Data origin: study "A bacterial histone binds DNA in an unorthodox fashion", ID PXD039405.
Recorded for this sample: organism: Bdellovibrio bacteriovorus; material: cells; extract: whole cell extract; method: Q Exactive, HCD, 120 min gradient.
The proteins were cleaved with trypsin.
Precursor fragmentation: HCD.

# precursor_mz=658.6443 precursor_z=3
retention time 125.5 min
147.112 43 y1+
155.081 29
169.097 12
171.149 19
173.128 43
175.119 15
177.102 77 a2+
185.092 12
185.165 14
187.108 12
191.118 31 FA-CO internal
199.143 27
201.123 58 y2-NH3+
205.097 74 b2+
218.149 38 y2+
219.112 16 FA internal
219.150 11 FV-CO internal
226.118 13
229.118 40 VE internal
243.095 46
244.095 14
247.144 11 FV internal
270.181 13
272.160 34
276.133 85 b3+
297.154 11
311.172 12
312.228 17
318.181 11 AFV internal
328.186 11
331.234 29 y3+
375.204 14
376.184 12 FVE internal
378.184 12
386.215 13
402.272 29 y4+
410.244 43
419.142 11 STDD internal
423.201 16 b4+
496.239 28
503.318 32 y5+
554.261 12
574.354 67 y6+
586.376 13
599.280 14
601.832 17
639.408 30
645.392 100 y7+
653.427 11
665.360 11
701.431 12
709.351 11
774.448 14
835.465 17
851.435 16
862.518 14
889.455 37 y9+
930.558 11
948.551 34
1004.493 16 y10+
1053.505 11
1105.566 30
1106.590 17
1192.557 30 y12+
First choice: GFAFVEMSTDDEAATAIAK (confidence 0.99)
Mods: none
Formula: C86H132N20O31S
Monoisotopic mass: 1972.9088 Da
Explained intensity: 54%
Cleavages seen: 13 of 18
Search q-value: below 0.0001
Order not shown by the fragments: G1-F2, V5-M7, S8-T9, D11-E12